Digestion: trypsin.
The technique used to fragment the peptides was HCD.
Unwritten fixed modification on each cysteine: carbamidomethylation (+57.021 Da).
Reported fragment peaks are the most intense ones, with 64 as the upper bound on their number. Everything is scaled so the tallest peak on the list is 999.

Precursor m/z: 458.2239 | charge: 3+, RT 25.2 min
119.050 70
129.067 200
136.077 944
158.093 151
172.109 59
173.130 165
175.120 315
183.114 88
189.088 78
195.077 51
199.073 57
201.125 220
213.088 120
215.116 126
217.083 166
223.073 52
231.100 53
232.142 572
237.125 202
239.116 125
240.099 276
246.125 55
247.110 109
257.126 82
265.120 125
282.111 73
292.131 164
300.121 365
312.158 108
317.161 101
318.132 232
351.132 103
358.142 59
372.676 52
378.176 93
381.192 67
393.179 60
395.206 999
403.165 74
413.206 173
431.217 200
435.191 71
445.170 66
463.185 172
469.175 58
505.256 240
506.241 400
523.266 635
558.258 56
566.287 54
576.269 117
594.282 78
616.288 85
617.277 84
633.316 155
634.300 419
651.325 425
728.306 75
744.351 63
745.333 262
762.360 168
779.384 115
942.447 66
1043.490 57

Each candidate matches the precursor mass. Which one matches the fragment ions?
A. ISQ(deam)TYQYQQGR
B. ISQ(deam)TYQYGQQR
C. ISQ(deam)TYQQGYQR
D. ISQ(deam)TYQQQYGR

ISQ(deam)TYQQQYGR, labeled D.

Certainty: 0.99
Ion assignments: y1 = 175.12, y2 = 232.14, y3 = 395.21, y4 = 523.27, y5 = 651.33, y6 = 779.38, y7 = 942.45, y8 = 1043.49, b2 = 201.13, b4 = 431.22, b5 = 594.28, y1-NH3 = 158.09, y2-NH3 = 215.12, y3-NH3 = 378.18, y4-H2O = 505.26, y4-NH3 = 506.24, y5-NH3 = 634.30, y6-NH3 = 762.36, b2-H2O = 183.11, b3-H2O = 312.16, b4-H2O = 413.21, b5-H2O = 576.27, a2 = 173.13, a5 = 566.29, int. SQ(deam)-CO = 189.09, int. SQ(deam)-H2O = 199.07, int. Q(deam)T-H2O = 213.09, int. SQ(deam) = 217.08, int. Q(deam)T = 231.10, int. TY-CO = 237.13, int. TY-H2O = 247.11, int. QQ = 257.13, int. TY = 265.12, int. YQ = 292.13, int. SQ(deam)T-H2O = 300.12, int. SQ(deam)T = 318.13, int. TYQ = 393.18, imm(Y) = 136.08